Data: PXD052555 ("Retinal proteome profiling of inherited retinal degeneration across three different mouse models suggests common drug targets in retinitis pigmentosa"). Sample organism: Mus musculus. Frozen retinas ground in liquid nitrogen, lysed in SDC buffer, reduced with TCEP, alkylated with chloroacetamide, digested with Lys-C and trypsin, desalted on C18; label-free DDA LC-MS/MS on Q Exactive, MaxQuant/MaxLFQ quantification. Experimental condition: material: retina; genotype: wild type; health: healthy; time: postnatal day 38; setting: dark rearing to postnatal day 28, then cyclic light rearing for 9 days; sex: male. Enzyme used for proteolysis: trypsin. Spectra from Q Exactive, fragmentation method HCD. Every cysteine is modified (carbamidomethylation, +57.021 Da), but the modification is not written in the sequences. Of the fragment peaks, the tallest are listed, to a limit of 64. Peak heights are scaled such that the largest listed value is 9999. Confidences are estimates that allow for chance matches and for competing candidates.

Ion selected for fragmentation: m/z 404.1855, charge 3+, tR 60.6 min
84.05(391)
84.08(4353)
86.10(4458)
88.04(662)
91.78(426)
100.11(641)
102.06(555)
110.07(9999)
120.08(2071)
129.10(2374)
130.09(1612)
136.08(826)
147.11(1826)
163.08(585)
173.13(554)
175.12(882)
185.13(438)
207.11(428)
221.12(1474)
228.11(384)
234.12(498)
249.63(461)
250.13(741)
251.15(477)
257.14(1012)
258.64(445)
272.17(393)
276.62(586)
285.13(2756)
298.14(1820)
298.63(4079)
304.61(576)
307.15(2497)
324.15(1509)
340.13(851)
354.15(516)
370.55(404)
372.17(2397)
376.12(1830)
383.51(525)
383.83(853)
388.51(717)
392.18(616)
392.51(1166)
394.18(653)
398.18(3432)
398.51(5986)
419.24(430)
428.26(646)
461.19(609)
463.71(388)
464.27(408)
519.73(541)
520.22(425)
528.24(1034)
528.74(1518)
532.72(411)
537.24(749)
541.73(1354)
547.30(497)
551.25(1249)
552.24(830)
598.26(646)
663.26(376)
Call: HFSPEDLTVK, carrying a calcium ion in place of two protons (+37.947 Da) at an undetermined site [probable, 90%]
Source protein: Alpha-crystallin A chain (Cryaa, P24622); Protein positions: 102-111; Measured neutral mass: 1209.535 Da
Labelled peaks: 110.07 immonium H | 398.51 precursor-NH3+++ | 86.10 immonium L/I | 84.08 immonium K-NH3 | 298.63 y5-NH3++ | 398.18 precursor-H2O+++ | 285.13 b2 | 307.15 y5++ | 372.17 b3 | 129.10 y1-H2O | 120.08 immonium F | 376.12 b6++ | 147.11 y1 | 298.14 y5-H2O++ | 130.09 y1-NH3 | 528.24 y9-H2O++ | 257.14 a2 | 537.24 y9++ | 598.26 b5 | 102.06 immonium E | 354.15 b3-H2O | 532.72 b9++ | 84.05 immonium E-H2O | 463.71 y8++